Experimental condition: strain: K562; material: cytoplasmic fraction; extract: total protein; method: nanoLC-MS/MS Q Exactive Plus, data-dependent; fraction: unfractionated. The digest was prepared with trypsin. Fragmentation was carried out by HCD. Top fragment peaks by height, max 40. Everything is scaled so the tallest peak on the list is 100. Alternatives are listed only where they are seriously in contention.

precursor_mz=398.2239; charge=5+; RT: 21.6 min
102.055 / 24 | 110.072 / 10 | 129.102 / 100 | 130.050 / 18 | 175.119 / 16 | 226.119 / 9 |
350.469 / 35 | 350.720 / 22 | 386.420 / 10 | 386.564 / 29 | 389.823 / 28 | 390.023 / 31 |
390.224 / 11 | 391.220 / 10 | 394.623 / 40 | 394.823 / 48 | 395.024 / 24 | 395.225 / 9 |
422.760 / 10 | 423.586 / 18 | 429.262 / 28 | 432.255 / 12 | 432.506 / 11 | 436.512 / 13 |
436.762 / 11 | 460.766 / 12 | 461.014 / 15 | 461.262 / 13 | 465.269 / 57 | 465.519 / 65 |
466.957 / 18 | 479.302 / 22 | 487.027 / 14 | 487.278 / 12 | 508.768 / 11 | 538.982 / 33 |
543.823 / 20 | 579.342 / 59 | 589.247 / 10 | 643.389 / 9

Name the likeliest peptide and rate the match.
[Acetyl]-SDKSELKAELERKKQR, 99%

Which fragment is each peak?
579.342 -> y9²⁺, 394.823 -> p-NH3⁵⁺, 394.623 -> p-H2O⁵⁺, 538.982 -> y13³⁺, 386.564 -> y9³⁺, 429.262 -> y10³⁺, 395.024 -> p-NH3⁵⁺+i, 102.055 -> a1, 479.302 -> y7²⁺, 543.823 -> y8²⁺, 130.050 -> b1, 466.957 -> y11³⁺, 175.119 -> y1, 422.760 -> y6²⁺, 589.247 -> b5, 643.389 -> y10²⁺, 395.225 -> p-NH3⁵⁺+2i